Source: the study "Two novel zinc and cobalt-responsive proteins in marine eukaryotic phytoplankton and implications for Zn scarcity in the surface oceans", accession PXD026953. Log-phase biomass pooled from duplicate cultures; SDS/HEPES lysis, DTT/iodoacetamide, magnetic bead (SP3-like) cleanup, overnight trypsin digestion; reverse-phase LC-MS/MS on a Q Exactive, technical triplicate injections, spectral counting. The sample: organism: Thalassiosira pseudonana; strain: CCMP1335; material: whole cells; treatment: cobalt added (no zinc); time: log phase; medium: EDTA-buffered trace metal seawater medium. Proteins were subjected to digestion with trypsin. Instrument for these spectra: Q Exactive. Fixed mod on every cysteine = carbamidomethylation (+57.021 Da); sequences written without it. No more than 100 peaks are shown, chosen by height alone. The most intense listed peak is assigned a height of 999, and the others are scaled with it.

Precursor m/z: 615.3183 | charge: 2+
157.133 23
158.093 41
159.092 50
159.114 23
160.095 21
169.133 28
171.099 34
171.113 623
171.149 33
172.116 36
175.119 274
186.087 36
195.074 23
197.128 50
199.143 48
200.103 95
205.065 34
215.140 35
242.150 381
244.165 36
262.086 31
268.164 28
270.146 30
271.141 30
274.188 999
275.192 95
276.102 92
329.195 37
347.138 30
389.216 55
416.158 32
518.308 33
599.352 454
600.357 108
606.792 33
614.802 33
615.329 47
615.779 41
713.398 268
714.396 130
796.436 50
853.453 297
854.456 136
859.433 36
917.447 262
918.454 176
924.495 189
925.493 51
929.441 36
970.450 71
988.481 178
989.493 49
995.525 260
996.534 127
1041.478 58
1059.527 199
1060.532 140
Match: AVAAGM(+15.99)NPLDVR
Confidence in the match: near certain, 99%
Formula: C51H88N16O17S
Monoisotopic mass: 1228.6234 Da
Mass error: -1.1 ppm
Matched intensity: 86%
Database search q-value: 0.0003
Ions assigned: 158.093 is y1-NH3, 171.113 is b2, 172.116 is b2 13C, 175.119 is y1, 200.103 is internal AAG, 205.065 is internal GM(+15.99), 242.150 is b3, 262.086 is internal M(+15.99)N, 274.188 is y2, 275.192 is y2 13C, 276.102 is internal AGM(+15.99), 347.138 is internal AAGM(+15.99), 389.216 is y3, 416.158 is internal GM(+15.99)NP, 599.352 is y5, 600.357 is y5 13C, 713.398 is y6, 714.396 is y6 13C, 796.436 is y7-CH4SO, 853.453 is y8-CH4SO, 854.456 is y8-CH4SO 13C, 917.447 is y8, 918.454 is y8 13C, 924.495 is y9-CH4SO, 925.493 is y9-CH4SO 13C, 988.481 is y9, 989.493 is y9 13C, 995.525 is y10-CH4SO, 996.534 is y10-CH4SO 13C, 1059.527 is y10, 1060.532 is y10 13C